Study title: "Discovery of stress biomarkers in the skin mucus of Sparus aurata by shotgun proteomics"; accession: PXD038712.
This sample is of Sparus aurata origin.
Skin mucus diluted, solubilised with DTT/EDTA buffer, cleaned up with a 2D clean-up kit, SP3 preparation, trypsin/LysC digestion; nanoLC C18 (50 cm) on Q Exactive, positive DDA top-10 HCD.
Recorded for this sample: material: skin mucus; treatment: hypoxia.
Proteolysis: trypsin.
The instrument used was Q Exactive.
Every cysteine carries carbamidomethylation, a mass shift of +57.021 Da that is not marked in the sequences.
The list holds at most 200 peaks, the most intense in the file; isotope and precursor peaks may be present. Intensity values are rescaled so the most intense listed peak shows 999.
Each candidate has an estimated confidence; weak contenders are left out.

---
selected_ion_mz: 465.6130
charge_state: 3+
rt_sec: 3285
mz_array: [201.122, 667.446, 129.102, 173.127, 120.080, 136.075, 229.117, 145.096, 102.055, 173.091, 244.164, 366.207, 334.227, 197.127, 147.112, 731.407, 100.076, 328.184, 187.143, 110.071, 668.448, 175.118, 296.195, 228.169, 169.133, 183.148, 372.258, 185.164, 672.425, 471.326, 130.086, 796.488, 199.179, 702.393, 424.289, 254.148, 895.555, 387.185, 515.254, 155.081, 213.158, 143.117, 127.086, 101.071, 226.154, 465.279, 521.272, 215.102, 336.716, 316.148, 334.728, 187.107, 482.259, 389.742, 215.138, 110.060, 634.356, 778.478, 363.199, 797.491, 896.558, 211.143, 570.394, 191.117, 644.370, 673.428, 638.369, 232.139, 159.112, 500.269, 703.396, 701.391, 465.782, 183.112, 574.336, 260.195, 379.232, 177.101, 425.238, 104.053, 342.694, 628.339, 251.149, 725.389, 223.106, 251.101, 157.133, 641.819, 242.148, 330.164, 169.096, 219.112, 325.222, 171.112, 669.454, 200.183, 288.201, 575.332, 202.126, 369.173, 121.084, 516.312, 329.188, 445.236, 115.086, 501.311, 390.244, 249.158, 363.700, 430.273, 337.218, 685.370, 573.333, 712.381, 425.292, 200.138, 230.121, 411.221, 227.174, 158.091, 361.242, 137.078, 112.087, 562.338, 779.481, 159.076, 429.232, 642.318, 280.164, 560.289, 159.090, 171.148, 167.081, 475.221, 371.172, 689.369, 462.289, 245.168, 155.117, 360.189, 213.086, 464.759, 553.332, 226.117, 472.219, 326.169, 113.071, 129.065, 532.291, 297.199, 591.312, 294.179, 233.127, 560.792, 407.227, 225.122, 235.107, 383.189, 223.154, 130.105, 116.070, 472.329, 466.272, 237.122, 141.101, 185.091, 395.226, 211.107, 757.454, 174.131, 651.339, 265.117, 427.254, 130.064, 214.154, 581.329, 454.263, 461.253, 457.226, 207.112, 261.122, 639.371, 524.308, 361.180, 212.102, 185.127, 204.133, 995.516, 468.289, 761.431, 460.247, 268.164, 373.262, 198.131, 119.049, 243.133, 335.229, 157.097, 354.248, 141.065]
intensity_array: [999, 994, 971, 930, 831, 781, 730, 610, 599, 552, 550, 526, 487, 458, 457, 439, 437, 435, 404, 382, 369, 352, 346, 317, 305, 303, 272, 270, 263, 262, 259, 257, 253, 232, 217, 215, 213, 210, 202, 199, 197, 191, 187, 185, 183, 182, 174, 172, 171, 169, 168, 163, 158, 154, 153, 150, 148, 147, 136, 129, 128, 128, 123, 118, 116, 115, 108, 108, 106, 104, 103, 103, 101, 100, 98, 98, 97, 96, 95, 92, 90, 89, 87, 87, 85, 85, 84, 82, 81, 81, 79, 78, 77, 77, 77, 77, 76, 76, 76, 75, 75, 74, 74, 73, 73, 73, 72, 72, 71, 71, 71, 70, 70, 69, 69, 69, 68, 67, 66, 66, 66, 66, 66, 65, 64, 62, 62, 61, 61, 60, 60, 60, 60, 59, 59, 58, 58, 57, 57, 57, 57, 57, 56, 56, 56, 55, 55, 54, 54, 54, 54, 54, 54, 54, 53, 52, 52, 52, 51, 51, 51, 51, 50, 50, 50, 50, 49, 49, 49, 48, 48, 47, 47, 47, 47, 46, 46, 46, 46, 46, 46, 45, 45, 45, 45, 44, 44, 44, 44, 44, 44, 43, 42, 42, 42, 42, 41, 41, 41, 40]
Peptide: ATVDIVEPVVKPK 99%
PTMs: none
Molecular formula: C64H111N15O19
Calculated mass: 1393.8181 Da
Error: -0.6 ppm
Intensity explained: 37%
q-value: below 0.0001
Protein match: Uncharacterized LOC115591284 (LOC115591284, A0A671UTC1)
Residues: 980-992
Measured neutral mass: 1393.817 Da
Labelled peaks:
667.446: y6+
129.102: y1-H2O+
145.096: a2+
102.055: Imm-E
173.091: b2+
244.164: y2+
334.227: y6++
147.112: y1+
328.184: internal VDI
668.448: y6+ 13C
296.195: internal PVV
372.258: y3+
471.326: y4+
130.086: y1-NH3+
796.488: y7+
424.289: internal PVVK
254.148: b3-H2O+
895.555: y8+
387.185: b4+
155.081: b2-H2O+
226.154: y2-H2O+
316.148: internal TVD
334.728: y6++ 13C
482.259: b5-H2O+
389.742: y7-H2O++
778.478: y7-H2O+
797.491: y7+ 13C
896.558: y8+ 13C
570.394: y5+
500.269: b5+
425.238: internal VEPV
325.222: internal VKP
669.454: y6+ 13C2
369.173: b4-H2O+
329.188: internal VDI 13C
390.244: y7-H2O++ 13C
425.292: internal PVVK 13C
562.338: y10++
779.481: y7-H2O+ 13C
429.232: internal TVDI
245.168: y2+ 13C
553.332: y10-H2O++
326.169: internal VEP
297.199: internal PVV 13C
130.105: y1-H2O+ 13C
472.329: y4+ 13C
427.254: internal VDIV
581.329: b6-H2O+
457.226: internal DIVE
373.262: y3+ 13C
335.229: y6++ 13C2
354.248: y3-H2O+